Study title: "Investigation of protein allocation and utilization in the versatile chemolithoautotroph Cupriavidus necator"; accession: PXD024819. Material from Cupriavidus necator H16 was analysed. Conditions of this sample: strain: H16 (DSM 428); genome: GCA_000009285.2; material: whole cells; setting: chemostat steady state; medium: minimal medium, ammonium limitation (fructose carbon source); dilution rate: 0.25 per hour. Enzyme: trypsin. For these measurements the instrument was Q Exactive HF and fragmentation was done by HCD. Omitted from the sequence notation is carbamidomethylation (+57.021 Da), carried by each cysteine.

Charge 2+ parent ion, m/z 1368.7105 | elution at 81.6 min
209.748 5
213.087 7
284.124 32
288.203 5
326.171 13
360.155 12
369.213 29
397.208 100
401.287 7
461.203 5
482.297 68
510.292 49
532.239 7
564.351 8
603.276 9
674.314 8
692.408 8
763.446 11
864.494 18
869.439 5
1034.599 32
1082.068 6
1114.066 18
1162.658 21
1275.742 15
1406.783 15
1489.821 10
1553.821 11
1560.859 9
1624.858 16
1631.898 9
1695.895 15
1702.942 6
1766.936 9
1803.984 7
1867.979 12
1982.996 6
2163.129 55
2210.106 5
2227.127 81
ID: LPDAIPFDTAAAM[Oxidation]MLQGLTAQYLIR (very likely, 95%)
Elemental formula: C123H198N30O36S2
Calculated monoisotopic mass: 2735.4026 Da
Share of listed intensity explained: 98%
Protein match: Quinone oxidoreductase (H16_A0933, Q0KD42)
Protein positions: 108-132
Organism: Cupriavidus necator
Precursor neutral mass: 2735.406 Da
Annotated peaks: 213.087 is int. PD, 284.124 is int. PDA, 288.203 is y2, 326.171 is b3, 360.155 is int. PFD, 369.213 is a4, 397.208 is b4, 401.287 is y3, 461.203 is int. PFDT, 482.297 is a5, 510.292 is b5, 532.239 is int. PFDTA, 564.351 is y4, 603.276 is int. PFDTAA, 692.408 is y5, 763.446 is y6, 864.494 is y7, 869.439 is b8, 1034.599 is y9, 1082.068 is y20-CH4SO++, 1114.066 is y20++, 1162.658 is y10, 1275.742 is y11, 1406.783 is y12, 1489.821 is y13-CH4SO, 1553.821 is y13, 1560.859 is y14-CH4SO, 1624.858 is y14, 1631.898 is y15-CH4SO, 1695.895 is y15, 1702.942 is y16-CH4SO, 1766.936 is y16, 1803.984 is y17-CH4SO, 1867.979 is y17, 1982.996 is y18, 2163.129 is y20-CH4SO, 2210.106 is y20-NH3, 2227.127 is y20